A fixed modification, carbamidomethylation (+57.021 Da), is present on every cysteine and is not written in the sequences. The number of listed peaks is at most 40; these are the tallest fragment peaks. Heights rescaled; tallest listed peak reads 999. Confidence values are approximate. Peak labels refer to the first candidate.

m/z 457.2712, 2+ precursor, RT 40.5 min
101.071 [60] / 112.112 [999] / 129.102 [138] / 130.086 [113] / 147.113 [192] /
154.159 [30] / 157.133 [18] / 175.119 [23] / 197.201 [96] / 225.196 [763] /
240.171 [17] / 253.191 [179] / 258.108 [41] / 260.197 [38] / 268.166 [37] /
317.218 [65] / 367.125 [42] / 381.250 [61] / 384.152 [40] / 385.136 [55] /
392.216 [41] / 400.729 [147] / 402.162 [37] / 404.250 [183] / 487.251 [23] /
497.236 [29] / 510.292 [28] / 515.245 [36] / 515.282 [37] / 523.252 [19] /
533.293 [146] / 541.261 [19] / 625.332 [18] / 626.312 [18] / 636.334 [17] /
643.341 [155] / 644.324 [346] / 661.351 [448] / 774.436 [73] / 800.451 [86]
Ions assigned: 147.113 y1 +K | 260.197 y2 +L | 317.218 y3 +G | 404.250 y4 +S | 533.293 y5 +E | 661.351 y6 +Q | 774.436 y7 +L | 253.191 b2 +[Delta:H(2)C(2)]-IL | 381.250 b3 +Q | 510.292 b4 +E | 129.102 y1-H2O | 130.086 y1-NH3 | 515.282 y5-H2O | 643.341 y6-H2O | 644.324 y6-NH3 | 636.334 b6-H2O | 112.112 a1 | 225.196 a2 | 258.108 internal QE | 402.162 internal QESG | 101.071 imm(Q)
Match: [Delta:H(2)C(2)]-ILQESGLK, low, 40% / [Delta:H(2)C(2)]-LIQESGLK, low, 40% / anything else, very low, 20%
Neutral mass: 912.528 Da

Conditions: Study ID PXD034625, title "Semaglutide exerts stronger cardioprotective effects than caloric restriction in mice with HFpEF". This one is from Mus musculus. Sample details: material: blood plasma. Proteins were subjected to digestion with trypsin. These are HCD spectra.